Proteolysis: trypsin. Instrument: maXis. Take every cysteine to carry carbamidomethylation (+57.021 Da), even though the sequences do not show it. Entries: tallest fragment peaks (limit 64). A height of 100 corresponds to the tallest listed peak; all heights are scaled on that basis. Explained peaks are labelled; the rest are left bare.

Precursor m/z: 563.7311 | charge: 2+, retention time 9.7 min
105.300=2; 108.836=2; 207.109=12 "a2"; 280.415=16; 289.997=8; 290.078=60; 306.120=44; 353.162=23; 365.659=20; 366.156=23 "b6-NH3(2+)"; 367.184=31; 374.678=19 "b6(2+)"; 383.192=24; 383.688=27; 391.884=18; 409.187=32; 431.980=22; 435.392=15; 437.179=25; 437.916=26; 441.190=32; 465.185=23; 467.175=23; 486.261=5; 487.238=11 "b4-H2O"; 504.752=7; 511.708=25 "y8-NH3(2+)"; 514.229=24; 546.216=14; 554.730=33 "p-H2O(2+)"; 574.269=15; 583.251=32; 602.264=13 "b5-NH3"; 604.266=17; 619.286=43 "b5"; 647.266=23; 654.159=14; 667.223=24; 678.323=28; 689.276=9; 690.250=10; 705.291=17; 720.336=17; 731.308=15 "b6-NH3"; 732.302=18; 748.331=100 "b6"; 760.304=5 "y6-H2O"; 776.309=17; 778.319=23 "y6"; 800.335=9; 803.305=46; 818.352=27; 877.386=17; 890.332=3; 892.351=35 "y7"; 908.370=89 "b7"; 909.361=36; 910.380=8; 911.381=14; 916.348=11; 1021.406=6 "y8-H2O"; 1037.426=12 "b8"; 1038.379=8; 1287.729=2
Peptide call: SFNRNECEA, 0.98
Molecular formula: C44H67N15O18S
Precursor mass error: -2.9 ppm
Bond coverage: 6 of 8
Observed mass: 1125.448 Da